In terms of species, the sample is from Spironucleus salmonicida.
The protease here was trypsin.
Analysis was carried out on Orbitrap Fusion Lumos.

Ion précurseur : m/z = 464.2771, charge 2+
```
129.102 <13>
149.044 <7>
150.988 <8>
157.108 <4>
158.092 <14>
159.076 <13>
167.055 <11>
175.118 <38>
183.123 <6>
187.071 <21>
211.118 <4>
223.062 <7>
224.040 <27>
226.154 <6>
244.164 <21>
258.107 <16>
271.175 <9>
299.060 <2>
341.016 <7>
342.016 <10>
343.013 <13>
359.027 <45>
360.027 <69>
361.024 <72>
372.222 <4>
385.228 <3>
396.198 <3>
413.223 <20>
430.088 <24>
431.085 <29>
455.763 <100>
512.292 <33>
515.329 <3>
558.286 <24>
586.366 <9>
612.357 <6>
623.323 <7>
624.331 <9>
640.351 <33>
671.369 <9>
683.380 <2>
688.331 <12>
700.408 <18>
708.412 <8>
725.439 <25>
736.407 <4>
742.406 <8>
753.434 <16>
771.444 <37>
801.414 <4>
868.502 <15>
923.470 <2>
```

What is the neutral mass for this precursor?
Applying (m/z − 1.00728) × 2 yields 926.540 Da.

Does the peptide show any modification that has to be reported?
No modification to report.

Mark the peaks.
157.108 y1-H2O; 158.092 y1-NH3; 175.118 y1; 211.118 b2-NH3; 271.175 y2-NH3; 385.228 a4; 396.198 b4-NH3; 413.223 b4; 455.763 prec-NH3(2+); 512.292 b5; 515.329 y4; 586.366 y5; 612.357 a6; 623.323 b6-NH3; 640.351 b6; 683.380 y6-NH3; 700.408 y6; 725.439 a7; 736.407 b7-NH3; 753.434 b7; 771.444 y7

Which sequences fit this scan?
{"RANAVQLR": "99%"}

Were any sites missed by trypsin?
1: after R1.

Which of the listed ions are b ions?
b4, b5, b6 and b7.